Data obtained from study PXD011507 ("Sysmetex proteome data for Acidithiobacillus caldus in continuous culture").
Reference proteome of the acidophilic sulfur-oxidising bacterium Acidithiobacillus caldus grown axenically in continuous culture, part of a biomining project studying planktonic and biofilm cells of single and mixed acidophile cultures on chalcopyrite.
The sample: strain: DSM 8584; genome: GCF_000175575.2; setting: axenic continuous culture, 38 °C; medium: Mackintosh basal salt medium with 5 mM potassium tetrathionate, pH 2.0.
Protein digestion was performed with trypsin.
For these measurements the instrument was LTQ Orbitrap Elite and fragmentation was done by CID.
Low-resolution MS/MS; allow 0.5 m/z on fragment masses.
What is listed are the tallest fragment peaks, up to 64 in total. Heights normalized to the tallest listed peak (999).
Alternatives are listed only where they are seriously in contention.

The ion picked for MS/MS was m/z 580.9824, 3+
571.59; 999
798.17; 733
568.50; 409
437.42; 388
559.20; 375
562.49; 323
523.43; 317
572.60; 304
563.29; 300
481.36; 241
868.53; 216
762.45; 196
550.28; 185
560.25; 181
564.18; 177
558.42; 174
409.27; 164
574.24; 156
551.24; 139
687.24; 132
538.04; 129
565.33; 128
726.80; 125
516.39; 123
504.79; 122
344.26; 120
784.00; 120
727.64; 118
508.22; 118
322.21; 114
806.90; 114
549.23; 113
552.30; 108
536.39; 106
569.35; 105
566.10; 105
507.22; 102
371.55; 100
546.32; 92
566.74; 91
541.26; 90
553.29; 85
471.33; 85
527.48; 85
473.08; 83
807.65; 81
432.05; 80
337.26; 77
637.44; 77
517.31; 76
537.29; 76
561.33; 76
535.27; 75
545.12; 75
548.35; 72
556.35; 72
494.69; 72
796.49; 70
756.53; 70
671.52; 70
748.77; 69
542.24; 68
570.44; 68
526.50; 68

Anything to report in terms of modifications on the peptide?
The answer is no.

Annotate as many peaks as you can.
- 437.42: y8++
- 494.69: y9++
- 556.35: y5-H2O+
- 574.24: y5+
- 687.24: y6+ or y13++
- 726.80: b13++
- 762.45: b14++
- 798.17: b15++
- 868.53: b8+

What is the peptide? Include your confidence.
  LVRPEASDGELREAAK: 99%